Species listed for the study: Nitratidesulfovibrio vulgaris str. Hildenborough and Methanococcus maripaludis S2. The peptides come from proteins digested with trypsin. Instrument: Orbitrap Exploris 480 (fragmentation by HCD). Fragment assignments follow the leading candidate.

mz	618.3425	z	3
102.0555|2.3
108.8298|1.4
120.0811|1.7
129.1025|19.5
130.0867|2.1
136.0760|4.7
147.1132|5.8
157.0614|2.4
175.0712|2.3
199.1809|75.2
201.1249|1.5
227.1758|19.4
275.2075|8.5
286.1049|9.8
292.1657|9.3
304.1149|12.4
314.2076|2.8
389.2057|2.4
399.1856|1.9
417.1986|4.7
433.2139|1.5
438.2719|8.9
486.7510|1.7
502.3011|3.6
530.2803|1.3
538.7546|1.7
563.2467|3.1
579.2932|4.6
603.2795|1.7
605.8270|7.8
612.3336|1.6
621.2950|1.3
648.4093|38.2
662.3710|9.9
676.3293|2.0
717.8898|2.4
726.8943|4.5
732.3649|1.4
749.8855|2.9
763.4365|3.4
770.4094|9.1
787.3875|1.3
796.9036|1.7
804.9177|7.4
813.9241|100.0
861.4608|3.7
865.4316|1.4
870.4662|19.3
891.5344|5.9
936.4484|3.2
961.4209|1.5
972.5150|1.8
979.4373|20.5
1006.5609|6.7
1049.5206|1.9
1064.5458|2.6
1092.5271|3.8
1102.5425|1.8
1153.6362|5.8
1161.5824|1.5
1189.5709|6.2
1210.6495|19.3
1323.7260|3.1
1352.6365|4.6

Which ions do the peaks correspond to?
147.1132 [y1]; 275.2075 [y2]; 438.2719 [y3]; 648.4093 [y5]; 763.4365 [y6]; 891.5344 [y7]; 1006.5609 [y8]; 1153.6362 [y9]; 1210.6495 [y10]; 605.8270 [y10++]; 1323.7260 [y11]; 662.3710 [y11++]; 726.8943 [y12++]; 770.4094 [y13++]; 813.9241 [y14++]; 870.4662 [y15++]; 227.1758 [b2]; 314.2076 [b3]; 530.2803 [b5]; 129.1025 [y1-H2O]; 130.0867 [y1-NH3]; 717.8898 [y12-H2O++]; 804.9177 [y14-H2O++]; 861.4608 [y15-H2O++]; 199.1809 [a2]; 612.3336 [parent-H2O+++]; 157.0614 [internal SS-H2O]; 175.0712 [internal SS]; 201.1249 [internal IS]; 286.1049 [internal SSE-H2O]; 292.1657 [internal YK]; 304.1149 [internal SSE]; 417.1986 [internal ISSE]; 502.3011 [internal PIYK]; 102.0555 [Imm-E]; 120.0811 [Imm-F]; 136.0760 [Imm-Y]

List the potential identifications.
IISSEIGFDKDPIYKK
Assignment confidence: 0.99

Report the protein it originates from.
UDP-glucose 4-epimerase related (MMP1090, Q6LYA1, Methanococcus maripaludis), residues 257 to 272.